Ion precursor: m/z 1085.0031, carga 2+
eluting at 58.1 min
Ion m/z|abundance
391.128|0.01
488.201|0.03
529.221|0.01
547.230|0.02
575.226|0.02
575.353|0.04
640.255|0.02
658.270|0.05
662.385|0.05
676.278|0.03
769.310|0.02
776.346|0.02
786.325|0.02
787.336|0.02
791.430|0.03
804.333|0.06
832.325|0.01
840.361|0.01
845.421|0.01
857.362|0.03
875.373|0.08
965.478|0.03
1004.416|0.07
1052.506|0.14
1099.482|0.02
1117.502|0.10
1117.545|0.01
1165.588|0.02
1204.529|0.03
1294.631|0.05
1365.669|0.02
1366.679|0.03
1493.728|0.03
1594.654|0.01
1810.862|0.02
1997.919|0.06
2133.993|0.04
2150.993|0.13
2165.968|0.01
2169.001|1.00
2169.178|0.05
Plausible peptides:
1) ATGEESTQAEISC[Propionamide]ESPFLAK (confident, 99%)
Chemical formula: C91H145N23O36S
Calculated mass: 2167.9943 Da
Explained intensity: 83%
Cleavages seen: 12 of 19
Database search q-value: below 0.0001
Protein's organism: Homo sapiens
Measured neutral mass: 2167.992 Da
Order not shown by the fragments: A1-E4, P16-K20
Interpreted peaks:
* 575.353 = y5
* 662.385 = y6
* 791.430 = y7
* 965.478 = y8
* 1052.506 = y9
* 1165.588 = y10
* 1294.631 = y11
* 1365.669 = y12
* 1493.728 = y13
* 1810.862 = y16
* 488.201 = b5
* 575.226 = b6
* 676.278 = b7
* 804.333 = b8
* 875.373 = b9
* 1004.416 = b10
* 1117.502 = b11
* 1204.529 = b12
* 1594.654 = b15
* 658.270 = b7-H2O
* 786.325 = b8-H2O
* 857.362 = b9-H2O
* 1099.482 = b11-H2O
* 776.346 = a8
* 2169.001 = p
* 391.128 = internal-SC[Propionamide]E
* 1366.679 = y12 M+1

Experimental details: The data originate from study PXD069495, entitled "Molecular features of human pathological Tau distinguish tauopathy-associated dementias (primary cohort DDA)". The sample was taken from Homo sapiens. The digest was prepared with trypsin. Instrument of acquisition: timsTOF Pro.